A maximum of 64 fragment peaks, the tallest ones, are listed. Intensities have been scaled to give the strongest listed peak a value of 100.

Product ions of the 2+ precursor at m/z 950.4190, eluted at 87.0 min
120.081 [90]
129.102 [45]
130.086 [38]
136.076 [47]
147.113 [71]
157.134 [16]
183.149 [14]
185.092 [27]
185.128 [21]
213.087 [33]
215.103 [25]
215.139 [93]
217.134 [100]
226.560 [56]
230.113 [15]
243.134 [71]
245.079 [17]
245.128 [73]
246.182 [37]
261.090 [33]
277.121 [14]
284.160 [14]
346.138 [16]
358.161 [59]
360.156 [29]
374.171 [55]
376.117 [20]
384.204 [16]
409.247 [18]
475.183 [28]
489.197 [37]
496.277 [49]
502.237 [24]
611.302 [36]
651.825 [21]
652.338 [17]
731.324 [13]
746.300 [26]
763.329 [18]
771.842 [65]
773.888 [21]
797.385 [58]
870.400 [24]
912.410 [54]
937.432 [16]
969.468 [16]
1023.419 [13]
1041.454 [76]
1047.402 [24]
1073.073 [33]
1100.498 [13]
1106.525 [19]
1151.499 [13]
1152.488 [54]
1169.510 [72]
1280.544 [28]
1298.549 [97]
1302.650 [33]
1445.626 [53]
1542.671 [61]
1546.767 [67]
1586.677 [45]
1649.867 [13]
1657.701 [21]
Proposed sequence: IEDPFEQEDWDSYVK - secure, 99%
Precursor mass error: +1.3 ppm
Matched intensity: 72%
Protein's organism: Fervidobacterium pennivorans
Precursor neutral mass: 1898.823 Da
Specificity: one end was not made by the enzyme
Residues the ladder does not order: I1-E2
What each peak is:
mz,ion
120.081,imm F
129.102,y1-H2O
130.086,y1-NH3
136.076,imm Y
147.113,y1
185.092,int(DP-CO)
213.087,int(DP)
215.139,a2
217.134,int(PF-CO)
243.134,b2
245.079,int(ED)
245.128,int(PF)
246.182,y2
277.121,int(FE)
358.161,b3
360.156,int(DPF)
374.171,int(PFE)
409.247,y3
489.197,int(EDPF)
496.277,y4
611.302,y5
731.324,b6
746.300,int(PFEQED)
763.329,y12-NH3++
771.842,y12++
797.385,y6
912.410,y7
1041.454,y8
1151.499,y9-H2O
1152.488,y9-NH3
1169.510,y9
1280.544,y10-H2O
1298.549,y10
1445.626,y11
1542.671,y12
1657.701,y13

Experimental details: The sample was sourced from Fervidobacterium pennivorans DSM 9078. Recorded for this sample: strain: DSM 9078; genome: CP003260. The digestion used trypsin. These spectra were measured on Orbitrap Exploris 480.